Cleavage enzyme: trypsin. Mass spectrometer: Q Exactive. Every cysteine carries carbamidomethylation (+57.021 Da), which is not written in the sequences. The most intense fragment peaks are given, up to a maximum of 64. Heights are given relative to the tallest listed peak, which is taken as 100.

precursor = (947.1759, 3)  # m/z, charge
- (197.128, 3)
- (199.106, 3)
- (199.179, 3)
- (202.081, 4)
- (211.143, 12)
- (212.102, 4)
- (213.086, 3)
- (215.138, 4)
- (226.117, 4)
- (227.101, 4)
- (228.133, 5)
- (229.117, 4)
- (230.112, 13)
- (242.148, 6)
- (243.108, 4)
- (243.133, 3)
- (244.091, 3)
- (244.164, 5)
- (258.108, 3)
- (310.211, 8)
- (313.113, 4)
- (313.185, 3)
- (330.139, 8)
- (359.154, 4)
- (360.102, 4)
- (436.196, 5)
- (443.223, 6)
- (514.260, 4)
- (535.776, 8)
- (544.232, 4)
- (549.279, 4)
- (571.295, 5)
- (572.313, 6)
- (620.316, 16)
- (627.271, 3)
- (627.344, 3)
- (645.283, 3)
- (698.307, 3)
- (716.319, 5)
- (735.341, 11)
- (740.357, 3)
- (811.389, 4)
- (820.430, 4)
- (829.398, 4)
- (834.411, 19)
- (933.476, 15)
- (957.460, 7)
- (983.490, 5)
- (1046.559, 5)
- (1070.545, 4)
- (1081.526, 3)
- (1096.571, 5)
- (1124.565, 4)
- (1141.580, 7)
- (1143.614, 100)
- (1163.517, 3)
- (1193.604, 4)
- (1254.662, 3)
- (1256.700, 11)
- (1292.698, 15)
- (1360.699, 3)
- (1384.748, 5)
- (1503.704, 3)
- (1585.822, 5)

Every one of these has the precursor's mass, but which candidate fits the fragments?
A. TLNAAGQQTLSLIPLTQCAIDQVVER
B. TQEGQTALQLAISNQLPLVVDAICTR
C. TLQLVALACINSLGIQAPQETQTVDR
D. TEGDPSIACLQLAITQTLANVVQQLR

The answer is B, TQEGQTALQLAISNQLPLVVDAICTR. Matched b and y ions by option: 1 for A, 22 for B, 1 for C and 0 for D.

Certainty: good, 90%
Peak annotations: {"202.081": "int(SN)", "211.143": "int(LP)", "212.102": "b2-18", "213.086": "b2-17", "230.112": "b2", "242.148": "int(LQ)", "243.108": "int(NQ)", "258.108": "int(QE)", "310.211": "int(PLV)", "313.185": "int(ALQ)", "330.139": "int(SNQ)", "359.154": "b3", "436.196": "y3", "443.223": "int(ISNQ)", "544.232": "b5", "549.279": "y4", "572.313": "y10^2", "620.316": "y5", "627.271": "b6-18", "645.283": "b6", "698.307": "b7-18", "716.319": "b7", "735.341": "y6", "811.389": "b8-18", "829.398": "b8", "834.411": "y7", "933.476": "y8", "957.460": "b9", "1046.559": "y9", "1070.545": "b10", "1141.580": "b11", "1143.614": "y10", "1254.662": "b12", "1256.700": "y11", "1384.748": "y12", "1585.822": "y14"}